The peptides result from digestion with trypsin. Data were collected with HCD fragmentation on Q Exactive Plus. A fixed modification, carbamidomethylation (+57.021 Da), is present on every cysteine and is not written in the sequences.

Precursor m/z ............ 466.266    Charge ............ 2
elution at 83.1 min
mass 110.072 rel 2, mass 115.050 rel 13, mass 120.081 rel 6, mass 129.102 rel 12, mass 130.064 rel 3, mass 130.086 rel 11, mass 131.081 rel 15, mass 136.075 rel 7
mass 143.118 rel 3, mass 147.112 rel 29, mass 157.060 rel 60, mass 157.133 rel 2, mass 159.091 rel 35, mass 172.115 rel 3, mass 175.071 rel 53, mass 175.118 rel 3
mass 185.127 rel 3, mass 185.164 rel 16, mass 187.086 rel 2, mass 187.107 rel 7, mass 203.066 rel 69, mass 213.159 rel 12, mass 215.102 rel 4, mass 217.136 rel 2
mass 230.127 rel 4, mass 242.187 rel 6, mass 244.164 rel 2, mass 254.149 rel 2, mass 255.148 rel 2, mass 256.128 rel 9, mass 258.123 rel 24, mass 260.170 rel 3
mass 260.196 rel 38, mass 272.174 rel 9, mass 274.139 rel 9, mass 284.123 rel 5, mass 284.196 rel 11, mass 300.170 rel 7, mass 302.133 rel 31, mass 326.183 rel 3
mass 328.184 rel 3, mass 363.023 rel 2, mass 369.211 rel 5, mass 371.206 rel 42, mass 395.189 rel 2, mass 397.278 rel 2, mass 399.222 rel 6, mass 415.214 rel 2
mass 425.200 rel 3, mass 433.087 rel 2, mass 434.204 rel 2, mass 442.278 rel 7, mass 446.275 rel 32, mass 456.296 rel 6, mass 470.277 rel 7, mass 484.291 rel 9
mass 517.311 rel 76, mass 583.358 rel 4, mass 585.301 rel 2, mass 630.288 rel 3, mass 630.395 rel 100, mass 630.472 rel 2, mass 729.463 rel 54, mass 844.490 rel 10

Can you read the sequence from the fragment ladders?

Given a precursor m/z of 466.266 and a charge of 2+, the neutral mass equals 930.517 Da.

y series | from C-terminus | start H2O + H+ (19.018):
y1 147.112: +128.094 = K
y2 260.196: +113.084 = L/I
y3 446.275: +186.079 = W
y4 517.311: +71.036 = A
y5 630.395: +113.084 = L/I
y6 729.463: +99.068 = V
y7 844.490: +115.027 = D
From the last y ion up to MH+: 87.03 = S

b series | from N-terminus | start H+ (1.007):
b2 203.066: +202.059 = possibly A + M, or D + S (order not shown)
b3 302.133: +99.067 = V
b4 415.214: +113.081 = L/I

The match is the peptide SDVLAWLK. Its calculated mass is 930.517 Da. The steps do not tell L from I, so the letters chosen there are not shown by the ladders.

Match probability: 99%
Annotation:
630.395 y5
517.311 y4
203.066 b2
729.463 y6
175.071 a2
371.206 int. LAW
260.196 y2
159.091 imm. W
446.275 y3
302.133 b3
147.112 y1
258.123 int. AW
185.164 int. VL-CO
129.102 y1-H2O
213.159 int. VL
130.086 y1-NH3
284.196 int. VLA
844.490 y7
274.139 a3
272.174 int. WL-CO
484.291 int. LAWL
470.277 int. VLAW
300.170 int. WL
187.107 int. DV-CO
242.187 y2-H2O
399.222 int. DVLA
284.123 b3-H2O
230.127 int. AW-CO
215.102 int. DV
185.127 int. LA
328.184 int. DVL
415.214 b4
157.133 int. LA-CO